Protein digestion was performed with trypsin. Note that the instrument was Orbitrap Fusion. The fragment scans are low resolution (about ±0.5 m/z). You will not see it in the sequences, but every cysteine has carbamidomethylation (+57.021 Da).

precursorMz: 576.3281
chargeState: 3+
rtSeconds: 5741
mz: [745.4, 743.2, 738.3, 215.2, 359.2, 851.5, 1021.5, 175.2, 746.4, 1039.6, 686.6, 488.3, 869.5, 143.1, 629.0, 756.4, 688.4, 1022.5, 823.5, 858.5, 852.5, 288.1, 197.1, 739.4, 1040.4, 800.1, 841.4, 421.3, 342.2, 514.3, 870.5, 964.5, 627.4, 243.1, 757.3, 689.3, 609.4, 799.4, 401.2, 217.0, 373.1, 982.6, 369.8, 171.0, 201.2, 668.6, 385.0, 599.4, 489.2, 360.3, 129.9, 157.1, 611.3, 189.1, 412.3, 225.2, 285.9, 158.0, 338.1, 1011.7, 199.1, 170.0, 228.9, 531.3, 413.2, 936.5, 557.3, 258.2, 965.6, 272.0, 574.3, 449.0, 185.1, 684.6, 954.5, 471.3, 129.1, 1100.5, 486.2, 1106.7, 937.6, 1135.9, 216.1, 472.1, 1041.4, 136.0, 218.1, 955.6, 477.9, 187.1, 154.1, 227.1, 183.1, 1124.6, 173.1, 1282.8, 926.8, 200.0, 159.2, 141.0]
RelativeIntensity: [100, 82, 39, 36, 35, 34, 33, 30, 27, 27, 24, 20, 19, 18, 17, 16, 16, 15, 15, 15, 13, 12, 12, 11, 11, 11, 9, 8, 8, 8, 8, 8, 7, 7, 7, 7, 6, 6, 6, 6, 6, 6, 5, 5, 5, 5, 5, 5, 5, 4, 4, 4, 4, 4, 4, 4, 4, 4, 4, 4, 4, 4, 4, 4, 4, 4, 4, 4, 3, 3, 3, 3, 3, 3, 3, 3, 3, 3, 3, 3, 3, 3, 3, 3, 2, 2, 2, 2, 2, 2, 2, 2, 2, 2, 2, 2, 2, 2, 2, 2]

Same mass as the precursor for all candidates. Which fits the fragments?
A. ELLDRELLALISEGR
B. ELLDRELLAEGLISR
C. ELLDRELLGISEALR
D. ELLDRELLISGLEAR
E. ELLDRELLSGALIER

C: ELLDRELLGISEALR. Series b and y, matched ions: 17 for A, 18 for B, 22 for C, 17 for D and 17 for E.

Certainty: almost certain, 99%
Peak assignments:
| m/z | ion |
|---|---|
| 175.2 | y1 |
| 288.1 | y2 |
| 359.2 | y3 |
| 488.3 | y4 |
| 688.4 | y6 |
| 745.4 | y7 |
| 858.5 | y8 |
| 1100.5 | y10 |
| 629.0 | y11^2 |
| 686.6 | y12^2 |
| 743.2 | y13^2 |
| 799.4 | y14^2 |
| 243.1 | b2 |
| 627.4 | b5 |
| 756.4 | b6 |
| 869.5 | b7 |
| 982.6 | b8 |
| 1039.6 | b9 |
| 157.1 | y1-H2O |
| 342.2 | y3-NH3 |
| 557.3 | y5-H2O |
| 609.4 | b5-H2O |
| 738.3 | b6-H2O |
| 851.5 | b7-H2O |
| 1021.5 | b9-H2O |
| 215.2 | a2 |
| 599.4 | a5 |
| 841.4 | y8-NH3 or a7 |
| 360.3 | y3 M+1 |
| 489.2 | y4 M+1 |
| 689.3 | y6 M+1 |
| 746.4 | y7 M+1 |
| 757.3 | b6 M+1 |
| 852.5 | b7-H2O M+1 |
| 870.5 | b7 M+1 |
| 1022.5 | b9-H2O M+1 |
| 1040.4 | b9 M+1 |